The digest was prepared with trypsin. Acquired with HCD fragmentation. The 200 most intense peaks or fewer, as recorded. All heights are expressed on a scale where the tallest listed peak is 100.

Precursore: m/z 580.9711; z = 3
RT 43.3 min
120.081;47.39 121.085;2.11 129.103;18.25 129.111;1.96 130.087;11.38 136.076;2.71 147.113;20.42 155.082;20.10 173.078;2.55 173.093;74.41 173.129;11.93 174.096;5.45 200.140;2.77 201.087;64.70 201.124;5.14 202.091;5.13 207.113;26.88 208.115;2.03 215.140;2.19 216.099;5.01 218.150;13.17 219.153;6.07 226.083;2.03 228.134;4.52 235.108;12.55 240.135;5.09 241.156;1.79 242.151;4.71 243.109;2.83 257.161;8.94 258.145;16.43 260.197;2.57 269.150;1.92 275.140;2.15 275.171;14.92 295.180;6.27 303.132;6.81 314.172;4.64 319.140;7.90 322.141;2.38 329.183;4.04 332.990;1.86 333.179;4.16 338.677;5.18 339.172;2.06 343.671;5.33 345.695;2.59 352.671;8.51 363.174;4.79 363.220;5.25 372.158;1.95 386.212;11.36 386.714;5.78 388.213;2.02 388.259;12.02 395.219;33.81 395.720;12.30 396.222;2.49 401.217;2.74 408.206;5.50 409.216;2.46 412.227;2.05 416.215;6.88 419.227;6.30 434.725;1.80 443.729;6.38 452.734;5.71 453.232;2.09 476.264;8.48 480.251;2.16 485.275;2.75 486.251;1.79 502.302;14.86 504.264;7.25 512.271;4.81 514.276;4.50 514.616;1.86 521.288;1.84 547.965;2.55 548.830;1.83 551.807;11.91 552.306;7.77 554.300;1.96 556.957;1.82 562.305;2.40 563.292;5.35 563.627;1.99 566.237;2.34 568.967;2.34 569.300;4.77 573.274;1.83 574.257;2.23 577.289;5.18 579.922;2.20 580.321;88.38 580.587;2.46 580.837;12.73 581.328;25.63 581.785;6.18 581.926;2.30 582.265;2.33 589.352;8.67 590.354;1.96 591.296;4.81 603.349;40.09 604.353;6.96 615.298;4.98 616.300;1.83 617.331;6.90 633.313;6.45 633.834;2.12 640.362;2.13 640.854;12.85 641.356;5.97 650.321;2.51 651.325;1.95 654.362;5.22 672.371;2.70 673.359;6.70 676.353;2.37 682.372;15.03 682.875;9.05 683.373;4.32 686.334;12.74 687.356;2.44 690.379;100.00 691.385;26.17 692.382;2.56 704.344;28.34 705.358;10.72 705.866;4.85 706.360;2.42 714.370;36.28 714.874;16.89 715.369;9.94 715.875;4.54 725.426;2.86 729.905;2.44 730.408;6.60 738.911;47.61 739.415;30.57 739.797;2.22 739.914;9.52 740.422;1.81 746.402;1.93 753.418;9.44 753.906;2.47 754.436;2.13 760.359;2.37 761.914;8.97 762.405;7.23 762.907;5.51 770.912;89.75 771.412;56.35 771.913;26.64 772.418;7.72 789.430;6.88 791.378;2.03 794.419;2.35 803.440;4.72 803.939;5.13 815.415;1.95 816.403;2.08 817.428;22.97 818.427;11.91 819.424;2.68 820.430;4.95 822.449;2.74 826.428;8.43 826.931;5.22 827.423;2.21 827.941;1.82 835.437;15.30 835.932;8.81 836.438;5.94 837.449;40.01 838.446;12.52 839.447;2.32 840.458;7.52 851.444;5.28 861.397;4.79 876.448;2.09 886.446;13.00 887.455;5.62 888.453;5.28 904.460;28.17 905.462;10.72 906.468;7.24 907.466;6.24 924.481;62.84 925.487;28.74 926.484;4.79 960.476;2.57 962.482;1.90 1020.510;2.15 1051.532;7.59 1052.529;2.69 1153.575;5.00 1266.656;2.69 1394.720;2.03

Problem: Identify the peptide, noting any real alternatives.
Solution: AEIM[+15.9949]RSLSFSTNLQK
ID confidence: 0.99

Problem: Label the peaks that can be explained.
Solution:
120.08	imm. F
121.09	imm. F isotope
129.10	y1-H2O
130.09	y1-NH3
147.11	y1
173.09	a2
173.13	internal SL-CO
174.10	a2 isotope
200.14	internal NL-CO
201.09	b2
201.12	internal SL
202.09	b2 isotope
207.11	internal SF-CO
208.12	internal SF-CO isotope
216.10	internal TN
228.13	internal NL
235.11	internal SF
242.15	internal LQ
257.16	y2-H2O
258.15	y2-NH3
275.17	y2
303.13	internal STN
314.17	b3
322.14	internal SFS
329.18	internal TNL
343.67	b6-H2O 2+
345.70	y6 2+
352.67	b6 2+
388.26	y3
409.22	b7 2+
416.22	internal STNL
419.23	y7 2+
443.73	b8-H2O 2+
452.73	b8 2+
453.23	b8 2+ isotope
485.28	y4-NH3
502.30	y4
504.26	internal IM[+15.9949]RS
514.28	y13 3+
603.35	y5
604.35	y5 isotope
640.85	y11 2+
641.36	y11 2+ isotope
672.37	y6-H2O
673.36	y6-NH3
682.37	y12-CH4SO 2+
682.88	y12-CH4SO 2+ isotope
683.37	y12-CH4SO 2+ 2nd isotope
686.33	b6-H2O
690.38	y6
691.39	y6 isotope
692.38	y6 2nd isotope
704.34	b6
705.36	y12-H2O 2+
705.87	y12-H2O 2+ isotope
714.37	y12 2+
714.87	y12 2+ isotope
738.91	y13-CH4SO 2+
739.42	y13-CH4SO 2+ isotope
739.91	y13-CH4SO 2+ 2nd isotope
740.42	y13-CH4SO 2+ 3rd isotope
761.91	y13-H2O 2+
762.41	y13-NH3 2+
762.91	y13-NH3 2+ isotope
770.91	y13 2+
771.41	y13 2+ isotope
771.91	y13 2+ 2nd isotope
772.42	y13 2+ 3rd isotope
789.43	a7
803.44	y14-CH4SO 2+
803.94	y14-CH4SO 2+ isotope
817.43	b7
818.43	b7 isotope
819.42	b7 2nd isotope
820.43	y7-NH3
826.43	y14-H2O 2+
826.93	y14-H2O 2+ isotope
835.44	y14 2+
835.93	y14 2+ isotope
836.44	y14 2+ 2nd isotope
837.45	y7
838.45	y7 isotope
839.45	y7 2nd isotope
840.46	b8-CH4SO
886.45	b8-H2O
887.46	b8-H2O isotope
888.45	b8-H2O 2nd isotope
904.46	b8
905.46	b8 isotope
906.47	b8 2nd isotope
907.47	b8 3rd isotope
924.48	y8
925.49	y8 isotope
926.48	y8 2nd isotope
1051.53	b9
1052.53	b9 isotope